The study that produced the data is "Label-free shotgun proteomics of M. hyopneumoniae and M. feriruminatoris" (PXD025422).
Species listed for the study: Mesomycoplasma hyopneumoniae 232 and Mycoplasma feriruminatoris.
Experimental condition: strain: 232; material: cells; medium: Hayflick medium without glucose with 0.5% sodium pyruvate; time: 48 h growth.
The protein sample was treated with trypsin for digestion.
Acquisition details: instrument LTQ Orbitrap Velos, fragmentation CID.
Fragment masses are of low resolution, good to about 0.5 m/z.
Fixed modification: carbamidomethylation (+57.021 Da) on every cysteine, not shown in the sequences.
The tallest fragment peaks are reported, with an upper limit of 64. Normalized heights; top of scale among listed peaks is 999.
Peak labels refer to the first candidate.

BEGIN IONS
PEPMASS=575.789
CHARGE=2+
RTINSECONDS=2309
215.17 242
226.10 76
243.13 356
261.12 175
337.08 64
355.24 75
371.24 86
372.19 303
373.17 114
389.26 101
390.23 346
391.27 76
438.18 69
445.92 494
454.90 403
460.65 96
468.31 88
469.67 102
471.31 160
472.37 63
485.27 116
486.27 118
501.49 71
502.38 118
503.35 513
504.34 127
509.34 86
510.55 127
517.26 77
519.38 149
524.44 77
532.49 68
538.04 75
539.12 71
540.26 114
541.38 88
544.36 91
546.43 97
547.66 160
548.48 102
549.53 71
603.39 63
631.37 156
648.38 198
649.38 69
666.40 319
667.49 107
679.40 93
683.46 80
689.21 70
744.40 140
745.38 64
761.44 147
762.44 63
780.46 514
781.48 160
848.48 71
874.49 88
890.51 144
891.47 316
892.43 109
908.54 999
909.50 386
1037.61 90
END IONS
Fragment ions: 261.12: y2 | 390.23: y3 | 503.35: y4 | 666.40: y5 | 780.46: y6 | 908.54: y7 | 454.90: y7²⁺ | 1037.61: y8 | 519.38: y8²⁺ | 243.13: b2 | 371.24: b3 | 485.27: b4 | 648.38: b5 | 761.44: b6 | 890.51: b7 | 486.27: y4-NH3 | 891.47: y7-NH3 | 468.31: b4-NH3 | 631.37: b5-NH3 | 744.40: b6-NH3 | 215.17: a2 | 391.27: y3 M+1 | 504.34: y4 M+1 | 667.49: y5 M+1 | 745.38: b6-NH3 M+1 | 781.48: y6 M+1 | 892.43: y7-NH3 M+1 | 909.50: y7 M+1
Potential peptides:
#1 LEQNYIENK, probability 0.99
Mods: none
Formula: C50H79N13O18
Monoisotopic mass: 1149.5666 Da
Intensity explained: 64%
Backbone bonds with an ion: 7 of 8
Source protein: ATP-binding cassette domain-containing protein (FEF30_02415, A0ABD4SXJ6)
Protein positions: 401-409
Taxon: Mesomycoplasma hyopneumoniae
Precursor neutral mass: 1149.563 Da